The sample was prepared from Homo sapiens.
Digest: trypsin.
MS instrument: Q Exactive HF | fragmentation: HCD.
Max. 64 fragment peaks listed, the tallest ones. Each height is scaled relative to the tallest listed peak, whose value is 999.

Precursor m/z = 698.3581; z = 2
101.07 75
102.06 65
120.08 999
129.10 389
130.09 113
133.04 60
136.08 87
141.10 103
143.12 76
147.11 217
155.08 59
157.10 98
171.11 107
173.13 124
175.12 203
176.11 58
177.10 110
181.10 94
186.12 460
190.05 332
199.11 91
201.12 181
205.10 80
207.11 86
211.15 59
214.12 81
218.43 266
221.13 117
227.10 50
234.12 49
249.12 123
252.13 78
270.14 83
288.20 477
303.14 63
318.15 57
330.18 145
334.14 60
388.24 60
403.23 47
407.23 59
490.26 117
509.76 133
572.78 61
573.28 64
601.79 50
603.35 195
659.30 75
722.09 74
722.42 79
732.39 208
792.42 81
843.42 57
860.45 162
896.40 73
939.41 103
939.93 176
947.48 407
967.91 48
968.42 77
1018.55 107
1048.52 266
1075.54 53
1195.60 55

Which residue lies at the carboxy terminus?
Arginine, i.e. R.

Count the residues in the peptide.
A total of 12 residues.

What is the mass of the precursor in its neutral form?
From (m/z − 1.00728) × 2 we get 1394.702 Da.

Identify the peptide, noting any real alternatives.
LSFTSQELSDLR
Assignment confidence: secure, 99%
Could also be: none in contention

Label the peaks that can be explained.
immonium F 120.08
y2 288.20
y8 947.48
y9 1048.52
y6 732.39
y1 175.12
y5 603.35
b2 201.12
y7 860.45
b3-18 330.18
a2 173.13
internal FT 249.12
internal FT-28 221.13
y4 490.26
immonium Q 101.07
immonium E 102.06
y7-17 843.42
y10 1195.60
y3 403.23

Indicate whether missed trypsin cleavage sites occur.
None present.

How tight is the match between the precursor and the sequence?
Calculated m/z 698.3594 implies an error of -1.8 ppm.